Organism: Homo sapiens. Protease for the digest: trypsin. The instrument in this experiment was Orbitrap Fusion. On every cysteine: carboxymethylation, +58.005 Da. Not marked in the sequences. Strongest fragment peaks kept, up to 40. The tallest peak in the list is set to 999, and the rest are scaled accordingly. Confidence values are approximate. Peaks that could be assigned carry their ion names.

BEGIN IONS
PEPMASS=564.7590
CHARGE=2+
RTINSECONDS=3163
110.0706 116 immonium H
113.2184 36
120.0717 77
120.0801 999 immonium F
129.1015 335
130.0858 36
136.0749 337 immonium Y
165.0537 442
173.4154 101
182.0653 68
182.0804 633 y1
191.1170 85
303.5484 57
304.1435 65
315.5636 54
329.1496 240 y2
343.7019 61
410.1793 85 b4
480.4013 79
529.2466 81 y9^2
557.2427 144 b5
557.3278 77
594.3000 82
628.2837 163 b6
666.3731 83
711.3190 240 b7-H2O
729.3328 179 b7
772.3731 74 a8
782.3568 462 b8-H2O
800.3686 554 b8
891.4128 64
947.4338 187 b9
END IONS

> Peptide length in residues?
It has 10 residues.

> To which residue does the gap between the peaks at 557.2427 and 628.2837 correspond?
The residue mass of alanine (A) is 71.0371, which matches the gap of 71.0410.

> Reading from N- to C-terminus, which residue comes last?
That is tyrosine (Y).

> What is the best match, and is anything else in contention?
#1 ANSHFATAFY, 0.99

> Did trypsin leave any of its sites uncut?
The peptide contains none.

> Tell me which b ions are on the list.
b4, b5, b6, b7, b8 and b9.